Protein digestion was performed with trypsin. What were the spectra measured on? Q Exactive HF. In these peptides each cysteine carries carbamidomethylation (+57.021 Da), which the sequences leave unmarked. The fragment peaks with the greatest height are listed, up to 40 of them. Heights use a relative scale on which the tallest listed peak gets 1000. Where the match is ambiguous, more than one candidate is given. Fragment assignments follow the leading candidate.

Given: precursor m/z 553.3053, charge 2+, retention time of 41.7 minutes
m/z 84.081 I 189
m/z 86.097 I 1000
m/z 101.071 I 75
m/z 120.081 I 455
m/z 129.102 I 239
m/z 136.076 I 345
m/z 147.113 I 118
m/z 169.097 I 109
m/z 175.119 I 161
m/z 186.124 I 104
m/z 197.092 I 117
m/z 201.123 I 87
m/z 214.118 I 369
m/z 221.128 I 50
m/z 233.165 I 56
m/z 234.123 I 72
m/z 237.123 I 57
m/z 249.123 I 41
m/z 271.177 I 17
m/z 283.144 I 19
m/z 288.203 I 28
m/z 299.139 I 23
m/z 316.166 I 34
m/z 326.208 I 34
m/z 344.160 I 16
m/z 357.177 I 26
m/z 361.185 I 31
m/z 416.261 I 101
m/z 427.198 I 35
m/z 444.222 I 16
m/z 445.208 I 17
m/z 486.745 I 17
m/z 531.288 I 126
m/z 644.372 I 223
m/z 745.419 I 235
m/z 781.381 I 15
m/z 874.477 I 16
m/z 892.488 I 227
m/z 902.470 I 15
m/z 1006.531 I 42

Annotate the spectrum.
y1 +R	175.119
y2 +I	288.203
y3 +Q	416.261
y5 +VE	644.372
y6 +T	745.419
y7 +F	892.488
y8 +N	1006.531
b2 +VN	214.118
b3 +F	361.185
y2-NH3	271.177
y7-H2O	874.477
b2-NH3	197.092
b3-NH3	344.160
b4-H2O	444.222
b4-NH3	445.208
a2	186.124
internal TV	201.123
internal FT-CO	221.128
internal FT	249.123
internal VEQ	357.177
imm L/I	86.097
imm Q	101.071
imm F	120.081

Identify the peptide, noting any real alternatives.
#1 VNFTVEQIR - firm, 99%

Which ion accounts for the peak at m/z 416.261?
m/z 416.261 is assigned as y3, that is, the last 3 residues (QIR), charge 1+.

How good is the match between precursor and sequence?
Error in ppm: +3.0 (calculated m/z 553.3037).

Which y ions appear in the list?
y1, y2, y3, y5, y6, y7 and y8.

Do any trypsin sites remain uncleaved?
No.